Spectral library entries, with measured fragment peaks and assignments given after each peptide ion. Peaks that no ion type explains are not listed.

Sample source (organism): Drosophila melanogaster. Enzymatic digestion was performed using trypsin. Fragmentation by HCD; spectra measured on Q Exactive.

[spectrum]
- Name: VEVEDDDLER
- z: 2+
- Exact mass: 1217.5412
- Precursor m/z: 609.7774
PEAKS
201.123   999 = a2, 229.118   984 = b2, 990.435   675 = y8,
891.367   481 = y7, 762.325   383 = y6, 175.119   355 = y1,
417.245   239 = y3, 647.298   229 = y5, 532.272   210 = y4,
102.055   193 = immonium E, 1119.478   115 = y9, 873.356   105 = y7-H2O,
304.161   76 = y2, 1101.464   64 = y9-H2O, 328.186   48 = b3,
211.107   48 = b2-H2O, 287.134   40 = y2-NH3, 112.087   34 = immonium R-NH3,
346.086   30 = internal DDD, 227.066   30 = internal ED-H2O, 245.076   29 = internal ED,
158.091   29 = y1-NH3
Estimated probability: 0.99

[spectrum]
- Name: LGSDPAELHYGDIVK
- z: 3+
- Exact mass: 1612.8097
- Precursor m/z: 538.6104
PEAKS
147.113   999 = y1, 110.072   997 = immonium H, 621.330   916 = y11^2,
129.102   887 = y1-H2O, 171.113   823 = b2, 130.086   630 = y1-NH3,
298.140   560 = internal PAE, 694.379   499 = y6, 136.076   495 = immonium Y,
143.118   355 = a2, 246.181   348 = y2, 531.314   283 = y5,
944.522   282 = y8, 355.161   204 = b4-H2O, 1241.656   196 = y11,
473.176   187 = internal HYGD, 1144.599   180 = y10, 411.222   180 = internal PAEL,
359.267   177 = y3, 548.284   162 = internal PAELH, 572.803   145 = y10^2,
670.307   129 = b7, 102.055   127 = immonium E
Estimated probability: 0.99

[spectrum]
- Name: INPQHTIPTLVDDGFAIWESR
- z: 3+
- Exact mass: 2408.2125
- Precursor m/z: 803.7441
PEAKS
1195.537   999 = y10, 1080.509   732 = y9, 965.483   693 = y8,
761.394   619 = y6, 577.269   547 = y4, 120.081   522 = immonium F,
691.354   510 = b6, 262.151   485 = y2, 690.357   434 = y5,
228.134   411 = b2, 786.425   341 = b7-H2O, 181.097   335 = internal PT-H2O,
908.462   317 = y7, 110.071   292 = immonium H, 159.091   284 = immonium W,
1294.607   263 = y11, 175.119   253 = y1, 673.340   243 = b6-H2O,
492.767   236 = b9-H2O^2, 391.197   236 = y3, 984.528   230 = b9-H2O,
294.181   221 = internal TIP-H2O, 199.108   215 = internal PT, 1002.538   187 = b9,
312.192   179 = internal TIP, 1115.623   169 = b10, 171.113   156 = internal PT-CO,
211.107   147 = b2-NH3, 526.286   145 = internal PTLVD, 187.144   142 = internal TI-CO,
501.771   139 = b9^2, 464.225   136 = internal PQHT, 1178.518   133 = y10-NH3,
215.139   128 = internal TI, 363.174   120 = internal PQH, 1177.531   118 = y10-H2O,
101.071   111 = immonium Q, 226.118   110 = internal PQ, 239.114   109 = internal HT,
197.128   108 = internal TI-H2O, 590.306   107 = b5
Estimated probability: 0.99